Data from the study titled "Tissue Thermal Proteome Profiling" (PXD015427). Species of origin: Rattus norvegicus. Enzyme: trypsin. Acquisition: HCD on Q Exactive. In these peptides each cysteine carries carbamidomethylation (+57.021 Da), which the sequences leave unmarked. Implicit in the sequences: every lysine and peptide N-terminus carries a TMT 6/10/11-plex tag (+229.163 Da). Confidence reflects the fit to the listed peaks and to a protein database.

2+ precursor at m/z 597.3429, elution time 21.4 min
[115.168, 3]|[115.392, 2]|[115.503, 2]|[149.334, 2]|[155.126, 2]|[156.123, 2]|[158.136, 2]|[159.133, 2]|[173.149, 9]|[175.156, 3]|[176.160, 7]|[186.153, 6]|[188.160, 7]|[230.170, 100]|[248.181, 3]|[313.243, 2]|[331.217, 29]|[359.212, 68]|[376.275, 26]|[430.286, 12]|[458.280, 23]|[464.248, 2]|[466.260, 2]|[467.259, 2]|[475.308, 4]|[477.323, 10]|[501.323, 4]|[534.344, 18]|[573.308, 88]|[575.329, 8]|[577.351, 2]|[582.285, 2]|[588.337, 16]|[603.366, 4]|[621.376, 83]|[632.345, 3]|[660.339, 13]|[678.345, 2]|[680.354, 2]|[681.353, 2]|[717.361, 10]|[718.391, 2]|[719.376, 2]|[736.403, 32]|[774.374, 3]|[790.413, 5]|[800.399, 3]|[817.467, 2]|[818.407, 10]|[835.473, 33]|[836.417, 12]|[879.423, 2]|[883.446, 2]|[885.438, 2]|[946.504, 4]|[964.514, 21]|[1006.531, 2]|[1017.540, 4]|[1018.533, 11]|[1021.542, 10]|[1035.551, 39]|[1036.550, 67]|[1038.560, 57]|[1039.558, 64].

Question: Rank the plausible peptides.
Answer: EVDSGTK - 0.99

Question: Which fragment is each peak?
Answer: {"intact tag": 230.170, "a(1)": 331.217, "b(1)": 359.212, "y(1)": 376.275, "a(2)": 430.286, "b(2)": 458.280, "y(2)": 477.323, "y(3)": 534.344, "b(3)": 573.308, "precursor-H2O²⁺": 588.337, "y(4)-H2O": 603.366, "y(4)": 621.376, "a(4)": 632.345, "b(4)": 660.339, "b(5)": 717.361, "y(5)-H2O": 718.391, "y(5)-NH3": 719.376, "y(5)": 736.403, "a(6)": 790.413, "b(6)-H2O": 800.399, "y(6)-H2O": 817.467, "b(6)": 818.407, "y(6)": 835.473}

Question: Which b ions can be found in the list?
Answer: b1, b2, b3, b4, b5 and b6.

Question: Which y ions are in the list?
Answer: y1, y2, y3, y4, y5 and y6.

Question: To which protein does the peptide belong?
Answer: LIM domain-containing protein 2 (Limd2, Q4KM31), residues 120 to 126.